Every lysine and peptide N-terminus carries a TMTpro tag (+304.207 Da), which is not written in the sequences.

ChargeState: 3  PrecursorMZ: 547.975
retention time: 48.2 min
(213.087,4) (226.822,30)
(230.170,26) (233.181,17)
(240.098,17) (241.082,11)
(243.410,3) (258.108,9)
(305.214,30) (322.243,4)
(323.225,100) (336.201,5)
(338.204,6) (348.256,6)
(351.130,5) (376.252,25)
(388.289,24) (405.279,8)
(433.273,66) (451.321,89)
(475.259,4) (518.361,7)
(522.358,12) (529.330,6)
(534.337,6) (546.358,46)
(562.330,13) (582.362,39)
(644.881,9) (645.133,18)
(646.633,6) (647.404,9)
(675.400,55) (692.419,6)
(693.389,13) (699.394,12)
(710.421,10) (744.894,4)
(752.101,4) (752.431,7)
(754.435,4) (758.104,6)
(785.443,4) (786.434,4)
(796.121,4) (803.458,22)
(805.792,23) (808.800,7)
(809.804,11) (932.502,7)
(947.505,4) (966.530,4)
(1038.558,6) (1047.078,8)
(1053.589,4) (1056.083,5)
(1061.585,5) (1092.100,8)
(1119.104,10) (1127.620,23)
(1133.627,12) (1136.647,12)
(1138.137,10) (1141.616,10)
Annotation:
451.321	y1 +K
582.362	y2 +M
710.421	y3 +Q
433.273	b1 +Q
546.358	b2 +L
675.400	b3 +E
803.458	b4 +Q
932.502	b5 +E
693.389	y3-NH3
475.259	y5-H2O 2+
529.330	b2-NH3
785.443	b4-H2O
786.434	b4-NH3
405.279	a1
518.361	a2
647.404	a3
305.214	cleaved tag
Plausible peptides:
#1 QLEQEQMK, near certain, 99%
Molecular formula: C58[13C]14H122N14[15N]4O22S | Calculated monoisotopic mass: 1640.9053 Da | Share of listed intensity explained: 42% | Bond coverage: 7 of 7 | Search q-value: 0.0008

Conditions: Digest: trypsin. The data come from Orbitrap Fusion Lumos.